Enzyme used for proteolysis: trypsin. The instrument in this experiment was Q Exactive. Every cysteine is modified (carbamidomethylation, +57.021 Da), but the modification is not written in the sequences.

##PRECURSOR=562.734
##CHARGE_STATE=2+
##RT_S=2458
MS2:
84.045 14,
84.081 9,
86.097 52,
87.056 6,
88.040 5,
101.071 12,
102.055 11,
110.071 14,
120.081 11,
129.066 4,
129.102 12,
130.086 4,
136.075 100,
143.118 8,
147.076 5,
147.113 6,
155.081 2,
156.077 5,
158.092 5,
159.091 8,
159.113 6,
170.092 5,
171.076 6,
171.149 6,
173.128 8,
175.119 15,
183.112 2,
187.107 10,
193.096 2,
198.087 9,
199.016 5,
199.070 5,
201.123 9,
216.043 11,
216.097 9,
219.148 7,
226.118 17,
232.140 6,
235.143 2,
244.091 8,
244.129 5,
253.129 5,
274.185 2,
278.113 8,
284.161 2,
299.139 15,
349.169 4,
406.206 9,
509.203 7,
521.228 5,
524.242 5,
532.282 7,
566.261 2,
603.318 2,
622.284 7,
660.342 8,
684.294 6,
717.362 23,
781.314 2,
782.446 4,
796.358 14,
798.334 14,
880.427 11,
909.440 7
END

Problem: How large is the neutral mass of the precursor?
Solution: The calculation (m/z − 1.00728) × 2 returns 1123.453 Da.

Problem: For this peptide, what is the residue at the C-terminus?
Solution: Arginine (R)

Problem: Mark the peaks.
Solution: y1 (175.119) | y2 (232.140) | y4 (406.206) | y5 (521.228) | y6 (684.294) | y7 (798.334) | y1-NH3 (158.092) | y7-NH3 (781.314) | a2 (299.139) | imm(N) (87.056) | imm(D) (88.040) | imm(Y) (136.075)

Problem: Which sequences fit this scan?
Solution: YYNYDSSGR - secure, 99%

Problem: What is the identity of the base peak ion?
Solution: m/z 136.075, ion imm(Y), the immonium ion of tyrosine.